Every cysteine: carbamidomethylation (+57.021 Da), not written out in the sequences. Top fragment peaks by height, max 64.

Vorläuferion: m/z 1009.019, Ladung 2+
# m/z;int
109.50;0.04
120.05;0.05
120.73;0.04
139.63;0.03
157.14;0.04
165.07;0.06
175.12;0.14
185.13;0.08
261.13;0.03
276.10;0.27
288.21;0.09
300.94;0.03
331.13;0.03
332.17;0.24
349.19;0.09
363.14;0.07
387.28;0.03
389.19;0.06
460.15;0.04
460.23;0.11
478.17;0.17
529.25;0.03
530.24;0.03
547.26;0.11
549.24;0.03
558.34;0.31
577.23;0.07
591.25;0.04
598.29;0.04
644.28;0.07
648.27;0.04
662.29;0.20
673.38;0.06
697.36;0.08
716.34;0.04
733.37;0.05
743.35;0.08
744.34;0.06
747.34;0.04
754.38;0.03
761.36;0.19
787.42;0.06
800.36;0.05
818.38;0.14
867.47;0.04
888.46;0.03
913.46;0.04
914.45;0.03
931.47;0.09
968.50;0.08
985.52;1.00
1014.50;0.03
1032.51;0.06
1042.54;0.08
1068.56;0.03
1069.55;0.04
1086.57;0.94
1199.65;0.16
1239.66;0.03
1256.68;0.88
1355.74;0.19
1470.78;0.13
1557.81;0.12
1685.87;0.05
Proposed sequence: ALM[Oxidation]QSDVGITPTNDGNVIR, firm, 99%
Mods: oxidation on M3
Elemental formula: C83H141N25O31S
Theoretical neutral mass: 2015.9946 Da
Bonds covered: 16 of 18
Protein match: Ribosome-recycling factor (frr, A0AAW9K1A7)
Position in protein: 81-99
Organism: Carnobacterium maltaromaticum
Observed mass: 2016.023 Da
Order taken from the database: A1-L2, G15-N16
Explained peaks:
mz,ion
175.12,y1
288.21,y2
387.28,y3
558.34,y5
673.38,y6
787.42,y7
888.46,y8
985.52,y9
1086.57,y10
1199.65,y11
1256.68,y12
1355.74,y13
1470.78,y14
1557.81,y15
1685.87,y16
185.13,b2
332.17,b3
460.23,b4
547.26,b5
662.29,b6
761.36,b7
818.38,b8
931.47,b9
1032.51,b10
1068.56,y10-18
1069.55,y10-17
529.25,b5-18
530.24,b5-17
598.29,b6-64
644.28,b6-18
697.36,b7-64
743.35,b7-18
744.34,b7-17
754.38,b8-64
867.47,b9-64
913.46,b9-18
1014.50,b10-18
157.14,a2
733.37,a7
261.13,internal-LM[Oxidation]
276.10,internal-M[Oxidation]Q
331.13,internal-QSD
363.14,internal-M[Oxidation]QS
389.19,internal-LM[Oxidation]Q
478.17,internal-M[Oxidation]QSD

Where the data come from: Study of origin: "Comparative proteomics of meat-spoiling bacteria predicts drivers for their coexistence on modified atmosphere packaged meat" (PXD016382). The sample: material: bacterial cells; medium: meat simulation medium; time: exponential growth phase. Enzyme used for proteolysis: trypsin. MS/MS on Q Exactive HF-X, fragmentation by HCD.